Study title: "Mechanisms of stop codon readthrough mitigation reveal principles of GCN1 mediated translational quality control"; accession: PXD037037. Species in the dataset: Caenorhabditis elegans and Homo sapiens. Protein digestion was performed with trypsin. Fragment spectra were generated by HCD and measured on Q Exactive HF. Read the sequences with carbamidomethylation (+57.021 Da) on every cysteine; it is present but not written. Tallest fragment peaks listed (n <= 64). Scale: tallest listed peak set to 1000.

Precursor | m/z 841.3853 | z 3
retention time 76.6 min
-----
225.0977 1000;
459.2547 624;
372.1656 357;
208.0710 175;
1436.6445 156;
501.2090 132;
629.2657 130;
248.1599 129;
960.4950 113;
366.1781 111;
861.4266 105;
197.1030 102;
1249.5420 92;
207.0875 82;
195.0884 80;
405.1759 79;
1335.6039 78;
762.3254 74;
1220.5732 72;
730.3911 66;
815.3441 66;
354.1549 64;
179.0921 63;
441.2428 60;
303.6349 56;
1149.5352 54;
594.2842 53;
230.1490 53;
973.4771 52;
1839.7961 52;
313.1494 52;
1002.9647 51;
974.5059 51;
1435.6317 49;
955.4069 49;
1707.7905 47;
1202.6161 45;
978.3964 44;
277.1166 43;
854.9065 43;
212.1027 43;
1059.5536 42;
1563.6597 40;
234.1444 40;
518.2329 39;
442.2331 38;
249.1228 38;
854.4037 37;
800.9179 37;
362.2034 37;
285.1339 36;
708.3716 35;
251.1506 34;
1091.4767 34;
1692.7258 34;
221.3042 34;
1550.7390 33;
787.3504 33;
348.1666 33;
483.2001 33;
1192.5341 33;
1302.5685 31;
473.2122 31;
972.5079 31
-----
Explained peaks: nothing assigned
Best match: unknown